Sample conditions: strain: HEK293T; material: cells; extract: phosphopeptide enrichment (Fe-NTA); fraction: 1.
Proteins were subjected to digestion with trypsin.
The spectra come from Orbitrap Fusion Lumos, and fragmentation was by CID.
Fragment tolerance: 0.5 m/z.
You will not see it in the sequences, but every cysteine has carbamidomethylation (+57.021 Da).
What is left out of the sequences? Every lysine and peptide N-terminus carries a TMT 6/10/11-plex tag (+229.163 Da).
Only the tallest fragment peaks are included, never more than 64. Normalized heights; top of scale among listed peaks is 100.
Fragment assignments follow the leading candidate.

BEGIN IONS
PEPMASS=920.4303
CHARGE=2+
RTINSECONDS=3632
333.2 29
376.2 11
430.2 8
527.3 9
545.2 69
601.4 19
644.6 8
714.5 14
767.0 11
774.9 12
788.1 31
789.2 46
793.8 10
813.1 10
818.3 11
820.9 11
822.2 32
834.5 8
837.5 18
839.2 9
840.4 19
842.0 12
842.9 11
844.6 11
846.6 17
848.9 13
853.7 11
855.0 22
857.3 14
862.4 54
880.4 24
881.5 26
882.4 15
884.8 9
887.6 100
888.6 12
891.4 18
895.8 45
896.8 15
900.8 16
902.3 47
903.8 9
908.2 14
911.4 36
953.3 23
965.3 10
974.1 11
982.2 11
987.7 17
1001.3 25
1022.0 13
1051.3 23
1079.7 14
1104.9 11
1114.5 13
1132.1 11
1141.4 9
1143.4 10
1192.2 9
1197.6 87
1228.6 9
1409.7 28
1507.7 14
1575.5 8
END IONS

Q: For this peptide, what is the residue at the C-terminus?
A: Arginine (R).

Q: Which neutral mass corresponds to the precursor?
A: Take the m/z, subtract 1.00728, multiply what remains by 2, and you get 1838.846 Da.

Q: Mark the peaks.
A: 333.2 y3+, 839.2 y7+, 430.2 b2+, 789.2 b5+, 902.3 b6+, 1001.3 b7+, 1114.5 b8+, 1507.7 b11+, 822.2 y7-NH3+, 840.4 y8-H3PO4+, 953.3 y9-H3PO4+, 1409.7 b11-H3PO4+, 545.2 y5+ or b3+, 1197.6 b9-H3PO4+ or y11-H3PO4+, 911.4 p-H2O++

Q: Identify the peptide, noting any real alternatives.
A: AEDEDIVLT(+79.97)PDGTR, probability 0.99

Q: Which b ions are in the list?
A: b2, b5, b6, b7, b8 and b11.